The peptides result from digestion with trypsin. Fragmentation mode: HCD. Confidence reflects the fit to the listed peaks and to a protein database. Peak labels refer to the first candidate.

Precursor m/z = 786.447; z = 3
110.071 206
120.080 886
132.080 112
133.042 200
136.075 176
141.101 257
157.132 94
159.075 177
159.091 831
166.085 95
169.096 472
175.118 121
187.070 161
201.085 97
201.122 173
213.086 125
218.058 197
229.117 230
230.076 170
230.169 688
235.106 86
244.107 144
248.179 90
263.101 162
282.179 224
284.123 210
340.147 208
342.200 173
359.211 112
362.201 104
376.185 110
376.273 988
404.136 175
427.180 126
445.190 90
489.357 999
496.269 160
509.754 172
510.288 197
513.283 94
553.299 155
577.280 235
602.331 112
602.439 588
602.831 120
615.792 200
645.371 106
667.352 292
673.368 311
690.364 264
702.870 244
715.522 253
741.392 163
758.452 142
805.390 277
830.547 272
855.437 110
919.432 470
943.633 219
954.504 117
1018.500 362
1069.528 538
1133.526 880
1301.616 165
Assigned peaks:
376.273: y1 +K[TMT6plex]
489.357: y2 +I
602.439: y3 +I
715.522: y4 +L
830.547: y5 +D
943.633: y6 +L
359.211: b1 +[TMT6plex]-E
577.280: b3 +M[Oxidation]A
690.364: b4 +L
805.390: b5 +D
919.432: b6 +N
1018.500: b7 +V
1133.526: b8 +D
1301.616: b10 +PA
513.283: b3-CH4SO
741.392: b5-CH4SO
855.437: b6-CH4SO
954.504: b7-CH4SO
1069.528: b8-CH4SO
282.179: internal PAI
284.123: internal DPA
342.200: internal ILD
510.288: internal PAILD
230.169: cleaved tag
Top candidate: [TMT6plex]-EM[Oxidation]ALDNVDPAILDLIIK[TMT6plex]
ID confidence: 99%
Elemental formula: C100[13C]8H183N21[15N]2O32S; Calculated mass: 2356.3329 Da; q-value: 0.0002; Neutral mass: 2356.319 Da